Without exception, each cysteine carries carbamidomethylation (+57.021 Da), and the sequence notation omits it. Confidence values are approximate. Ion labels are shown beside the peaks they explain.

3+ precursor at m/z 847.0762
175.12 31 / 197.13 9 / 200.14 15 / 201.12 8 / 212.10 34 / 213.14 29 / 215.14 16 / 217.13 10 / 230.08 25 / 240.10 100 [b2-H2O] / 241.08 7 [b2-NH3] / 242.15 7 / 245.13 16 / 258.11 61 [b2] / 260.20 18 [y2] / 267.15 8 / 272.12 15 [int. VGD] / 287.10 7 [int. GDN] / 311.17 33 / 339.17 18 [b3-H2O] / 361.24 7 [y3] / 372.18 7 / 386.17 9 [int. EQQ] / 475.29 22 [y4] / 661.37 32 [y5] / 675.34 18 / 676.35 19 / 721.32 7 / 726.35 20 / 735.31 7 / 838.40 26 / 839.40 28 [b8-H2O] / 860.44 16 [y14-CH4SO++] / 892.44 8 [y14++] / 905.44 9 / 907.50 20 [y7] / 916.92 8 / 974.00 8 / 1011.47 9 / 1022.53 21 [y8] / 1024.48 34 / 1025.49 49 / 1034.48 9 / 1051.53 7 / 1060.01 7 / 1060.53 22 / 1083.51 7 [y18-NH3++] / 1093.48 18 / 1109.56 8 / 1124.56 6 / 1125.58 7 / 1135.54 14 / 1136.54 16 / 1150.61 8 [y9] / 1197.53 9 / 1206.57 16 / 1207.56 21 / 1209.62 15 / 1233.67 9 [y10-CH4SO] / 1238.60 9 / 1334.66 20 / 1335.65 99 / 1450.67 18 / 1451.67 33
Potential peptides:
1. EQVGDNITEQQM[+15.9949]KDFVWNTLK, very likely
Mods: oxidation on M12
Precursor error: +0.3 ppm
Matched intensity: 34%
Backbone bonds with an ion: 9 of 20
Observed mass: 2538.207 Da

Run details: Species sampled: Dreissena polymorpha. Proteins were digested with trypsin. Measured on Q Exactive.